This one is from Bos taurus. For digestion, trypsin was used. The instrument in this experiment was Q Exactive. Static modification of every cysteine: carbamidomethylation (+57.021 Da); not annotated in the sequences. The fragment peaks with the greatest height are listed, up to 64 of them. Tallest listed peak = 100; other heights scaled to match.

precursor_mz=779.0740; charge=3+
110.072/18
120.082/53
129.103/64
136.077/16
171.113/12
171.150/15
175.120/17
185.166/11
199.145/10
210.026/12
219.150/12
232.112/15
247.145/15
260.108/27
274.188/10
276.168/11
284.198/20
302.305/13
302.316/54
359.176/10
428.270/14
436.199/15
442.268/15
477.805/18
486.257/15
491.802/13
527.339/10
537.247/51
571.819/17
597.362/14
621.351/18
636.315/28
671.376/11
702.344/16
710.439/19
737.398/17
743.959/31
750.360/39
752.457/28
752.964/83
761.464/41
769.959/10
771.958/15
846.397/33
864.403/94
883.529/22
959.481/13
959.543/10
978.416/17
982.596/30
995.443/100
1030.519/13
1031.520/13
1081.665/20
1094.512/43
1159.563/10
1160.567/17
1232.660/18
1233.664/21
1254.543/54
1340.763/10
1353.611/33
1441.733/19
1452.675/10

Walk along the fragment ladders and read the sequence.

The precursor at m/z 779.0740 with charge 3+ has a neutral mass of 2334.200 Da.

y ions read from the C-terminal end; the starting point is water plus a proton (19.018):
y1 175.120: +156.102 = R
y2 276.168: +101.048 = T
y3 436.199: +160.031 = C(+57.02)
y4 537.247: +101.048 = T
y5 636.315: +99.068 = V
y6 750.360: +114.045 = N
y7 864.403: +114.043 = N
y8 995.443: +131.040 = M
y9 1094.512: +99.069 = V
y10 1254.543: +160.031 = C(+57.02)
y11 1353.611: +99.068 = V
y12 1452.675: +99.064 = V
Subtract the last y ion from the whole peptide (MH+): 882.53 = an unresolved gap

Reading the b ions from the N-terminus, with a proton (1.007) as the start:
b 486.257: +485.250 = an unresolved gap
b 671.376: +185.119 = a gap that may be G + K (this step gives no order)
b 883.529: +212.153 = a gap that may be L/I + V (this step gives no order)
b 982.596: +99.067 = V
b 1081.665: +99.069 = V
b 1340.763: +259.098 = a gap that may be C(+57.02) + V, or M + Q (this step gives no order)

From these steps alone: [gap 485.250][gap 185.119][gap 212.153]VVCVMNNVTCTR.

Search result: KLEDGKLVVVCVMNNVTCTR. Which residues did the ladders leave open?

KLED accounts for the 485.250 gap (calc. 485.249).
GK accounts for the 185.119 gap (calc. 185.116).
LV accounts for the 212.153 gap (calc. 212.152).
Total: 2334.186 Da calculated, 2334.200 Da from the precursor.

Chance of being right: 99%
Annotation:
- VV-CO internal, 171.15
- y1, 175.12
- VV internal, 199.15
- VC-CO internal, 232.11
- VC internal, 260.11
- y2, 276.17
- VVC internal, 359.18
- y3, 436.20
- b8++, 442.27
- b4, 486.26
- b9++, 491.80
- y4, 537.25
- b11++, 621.35
- y5, 636.32
- b6, 671.38
- y6, 750.36
- y7-H2O, 846.40
- y7, 864.40
- b8, 883.53
- y8-NH3, 978.42
- b9, 982.60
- y8, 995.44
- b18++, 1030.52
- b10, 1081.67
- y9, 1094.51
- y10, 1254.54
- b12, 1340.76
- y11, 1353.61
- y12, 1452.68